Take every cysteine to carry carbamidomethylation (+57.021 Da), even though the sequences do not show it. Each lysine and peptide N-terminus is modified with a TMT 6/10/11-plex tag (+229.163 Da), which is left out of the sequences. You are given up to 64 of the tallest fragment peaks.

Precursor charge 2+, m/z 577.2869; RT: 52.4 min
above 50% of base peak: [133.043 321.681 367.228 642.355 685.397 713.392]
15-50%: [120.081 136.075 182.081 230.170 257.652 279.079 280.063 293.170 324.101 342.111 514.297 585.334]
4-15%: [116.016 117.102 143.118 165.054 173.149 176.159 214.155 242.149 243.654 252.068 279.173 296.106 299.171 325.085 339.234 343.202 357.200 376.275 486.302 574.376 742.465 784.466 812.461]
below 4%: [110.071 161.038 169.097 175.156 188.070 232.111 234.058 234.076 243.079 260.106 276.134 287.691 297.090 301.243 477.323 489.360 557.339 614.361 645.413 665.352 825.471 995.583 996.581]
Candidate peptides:
1. HFAGAVCY [99%]
Modified residues: only the fixed ones | Precursor mass error: +0.3 ppm | Share of listed intensity explained: 77% | Bond coverage: 7 of 7 | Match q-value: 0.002 | Protein match: Myosin heavy chain 95F (jar, Q01989) | Residues: 581-588 | Organism: Drosophila melanogaster | Observed mass: 1152.559 Da | Termini: one end was not made by the enzyme
Marked peaks:
110.071 immonium H
120.081 immonium F
133.043 immonium C(cam)
136.075 immonium Y
182.081 y1
230.170 whole tag
232.111 VC-CO internal
260.106 VC internal
276.134 FAG internal
299.171 AGAV internal
321.681 b4(2+)
324.101 y2-H2O
339.234 a1
342.111 y2
357.200 b5(2+)
367.228 b1
486.302 a2
514.297 b2
557.339 a3
585.334 b3
614.361 a4
642.355 b4
685.397 a5
713.392 b5
784.466 a6
812.461 b6

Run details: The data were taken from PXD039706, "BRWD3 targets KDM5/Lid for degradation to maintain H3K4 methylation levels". This sample is of Drosophila melanogaster origin. Sample conditions: material: embryos; time: 18-24 h after egg laying; extract: anti-HA immunoprecipitation; mixed conditions: BRWD3-HA IP and Oregon-R control IP, 3 replicates each. Digestion: trypsin. The instrument was Orbitrap Fusion, and the fragmentation method was HCD.